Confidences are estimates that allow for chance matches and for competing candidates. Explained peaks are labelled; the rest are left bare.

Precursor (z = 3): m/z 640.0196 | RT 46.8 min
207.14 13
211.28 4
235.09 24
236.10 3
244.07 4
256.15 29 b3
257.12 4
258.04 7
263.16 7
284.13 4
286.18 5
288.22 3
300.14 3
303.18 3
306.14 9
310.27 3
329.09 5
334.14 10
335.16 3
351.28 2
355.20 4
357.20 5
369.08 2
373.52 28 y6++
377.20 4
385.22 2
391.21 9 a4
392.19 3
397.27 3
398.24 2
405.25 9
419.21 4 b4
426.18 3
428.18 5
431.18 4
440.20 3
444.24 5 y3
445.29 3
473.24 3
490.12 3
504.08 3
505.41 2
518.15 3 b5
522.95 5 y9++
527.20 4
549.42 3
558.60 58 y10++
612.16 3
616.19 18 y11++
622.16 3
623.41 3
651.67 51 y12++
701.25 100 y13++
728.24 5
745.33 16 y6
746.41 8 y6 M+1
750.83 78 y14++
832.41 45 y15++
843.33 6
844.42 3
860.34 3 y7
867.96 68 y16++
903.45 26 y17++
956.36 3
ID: LAAYVVADAAIDTAELRR (high)
Modified residues: none | Elemental formula: C84H140N24O27 | Theoretical neutral mass: 1917.0320 Da | Explained intensity: 72% | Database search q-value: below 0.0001 | From protein: Dimodular nonribosomal peptide synthase (dhbF, P45745) | Species: Bacillus subtilis | Stretches of unproven order: A10-I11, T13-E15, L16-R18

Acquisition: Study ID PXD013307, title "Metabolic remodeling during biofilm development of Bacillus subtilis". In terms of species, the sample is from Bacillus subtilis subsp. subtilis NCIB 3610 = ATCC 6051 = DSM 10. Experimental condition: strain: NCIB 3610; material: pellicle biofilm cells; time: 28 h. Proteins were digested with trypsin. Fragmentation was done with HCD. Fragment m/z values are accurate only to about 0.5.